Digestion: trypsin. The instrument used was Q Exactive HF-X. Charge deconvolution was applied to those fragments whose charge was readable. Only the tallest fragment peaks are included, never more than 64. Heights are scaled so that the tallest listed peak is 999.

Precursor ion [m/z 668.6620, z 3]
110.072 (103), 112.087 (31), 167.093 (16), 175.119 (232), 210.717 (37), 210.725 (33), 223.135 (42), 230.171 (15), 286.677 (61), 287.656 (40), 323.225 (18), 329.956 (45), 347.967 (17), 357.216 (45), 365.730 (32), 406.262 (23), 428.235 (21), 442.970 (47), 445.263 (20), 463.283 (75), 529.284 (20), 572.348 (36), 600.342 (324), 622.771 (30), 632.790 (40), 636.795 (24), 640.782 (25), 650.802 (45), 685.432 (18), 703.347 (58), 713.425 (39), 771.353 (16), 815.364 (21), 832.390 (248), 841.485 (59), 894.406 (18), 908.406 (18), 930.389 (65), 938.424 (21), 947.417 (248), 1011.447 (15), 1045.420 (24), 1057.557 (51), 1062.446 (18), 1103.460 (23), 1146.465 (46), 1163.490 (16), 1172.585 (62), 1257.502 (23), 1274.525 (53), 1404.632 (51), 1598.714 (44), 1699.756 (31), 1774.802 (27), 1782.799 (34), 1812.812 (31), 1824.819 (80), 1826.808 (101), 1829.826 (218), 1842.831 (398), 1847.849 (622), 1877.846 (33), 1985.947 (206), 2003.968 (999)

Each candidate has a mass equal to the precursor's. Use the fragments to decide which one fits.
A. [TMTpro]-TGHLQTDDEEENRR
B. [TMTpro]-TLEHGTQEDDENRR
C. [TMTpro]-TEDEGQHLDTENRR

A, peptide [TMTpro]-TGHLQTDDEEENRR.

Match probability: 99%
Fragment annotation: immonium H at 110.072, immonium R-NH3 at 112.087, y(1) at 175.119, y(3)^2 at 223.135, y(4)^2 at 287.656, b(4)^2 at 357.216, b(1) at 406.262, y(3)-NH3 at 428.235, y(3) at 445.263, b(2) at 463.283, b(7)^2 at 529.284, a(3) at 572.348, b(3) at 600.342, a(4) at 685.432, y(5) at 703.347, b(4) at 713.425, y(12)^2 at 771.353, y(6)-NH3 at 815.364, y(6) at 832.390, b(5) at 841.485, y(7)-NH3 at 930.389, y(7) at 947.417, y(8)-NH3 at 1045.420, b(7) at 1057.557, y(8) at 1062.446, y(9)-NH3 at 1146.465, y(9) at 1163.490, b(8) at 1172.585, y(10)-NH3 at 1274.525, y(11) at 1404.632, y(13) at 1598.714, precursor at 2003.968